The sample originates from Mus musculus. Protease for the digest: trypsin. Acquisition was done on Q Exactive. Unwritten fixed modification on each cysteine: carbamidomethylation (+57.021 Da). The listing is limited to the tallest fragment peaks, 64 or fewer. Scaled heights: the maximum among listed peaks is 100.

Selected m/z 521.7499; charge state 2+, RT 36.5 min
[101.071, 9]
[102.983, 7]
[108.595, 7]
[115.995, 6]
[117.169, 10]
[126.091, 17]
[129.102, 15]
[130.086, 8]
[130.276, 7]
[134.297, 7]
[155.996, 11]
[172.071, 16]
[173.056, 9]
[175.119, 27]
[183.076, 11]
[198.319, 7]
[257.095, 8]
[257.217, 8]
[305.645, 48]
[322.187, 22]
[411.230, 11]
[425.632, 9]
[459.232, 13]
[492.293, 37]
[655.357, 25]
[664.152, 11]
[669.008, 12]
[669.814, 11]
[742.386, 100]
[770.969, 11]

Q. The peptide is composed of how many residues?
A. Residues: 8.

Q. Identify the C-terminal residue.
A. Arginine (R)

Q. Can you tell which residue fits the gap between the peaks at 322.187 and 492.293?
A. Subtraction gives 170.106, which matches the residue mass of lysine (K) with acetylation (170.106).

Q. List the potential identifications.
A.
- DGQSYK(+42.01)FR: firm

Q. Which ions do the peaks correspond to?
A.
m/z 175.119: y1
m/z 322.187: y2
m/z 492.293: y3
m/z 655.357: y4
m/z 742.386: y5
m/z 173.056: b2
m/z 101.071: imm Q
m/z 126.091: imm K(ac)-NH3

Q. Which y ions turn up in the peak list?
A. y1, y2, y3, y4 and y5.

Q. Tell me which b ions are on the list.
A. b2.

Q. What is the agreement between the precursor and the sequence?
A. Error in ppm: -2.6 (calculated m/z 521.7513).